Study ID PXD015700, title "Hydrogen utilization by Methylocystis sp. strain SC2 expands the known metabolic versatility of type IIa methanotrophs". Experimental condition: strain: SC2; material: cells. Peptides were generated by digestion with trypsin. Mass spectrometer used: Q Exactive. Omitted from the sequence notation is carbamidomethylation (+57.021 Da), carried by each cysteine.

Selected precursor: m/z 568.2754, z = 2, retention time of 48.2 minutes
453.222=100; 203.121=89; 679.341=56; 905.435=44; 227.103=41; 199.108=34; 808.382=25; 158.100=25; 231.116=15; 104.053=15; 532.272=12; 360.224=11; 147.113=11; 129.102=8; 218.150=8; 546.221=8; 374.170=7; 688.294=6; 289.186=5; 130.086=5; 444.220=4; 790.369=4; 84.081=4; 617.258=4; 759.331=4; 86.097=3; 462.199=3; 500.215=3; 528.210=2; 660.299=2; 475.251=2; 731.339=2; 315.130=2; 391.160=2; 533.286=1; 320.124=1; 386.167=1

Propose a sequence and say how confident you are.
#1 MVPEFGDAAAK | 0.99

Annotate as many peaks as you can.
147.113 is y1; 218.150 is y2; 289.186 is y3; 360.224 is y4; 475.251 is y5; 532.272 is y6; 679.341 is y7; 808.382 is y8; 905.435 is y9; 453.222 is y9++; 231.116 is b2; 129.102 is y1-H2O; 130.086 is y1-NH3; 790.369 is y8-H2O; 444.220 is y9-H2O++; 203.121 is a2; 199.108 is internal PE-CO; 227.103 is internal PE; 315.130 is internal GDAA; 320.124 is internal FGD; 374.170 is internal PEF; 391.160 is internal FGDA; 546.221 is internal PEFGD; 617.258 is internal PEFGDA; 84.081 is imm K-NH3; 104.053 is imm M

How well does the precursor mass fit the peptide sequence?
Expected m/z 568.2762; deviation -1.5 ppm.

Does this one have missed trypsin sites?
Missed sites: 0.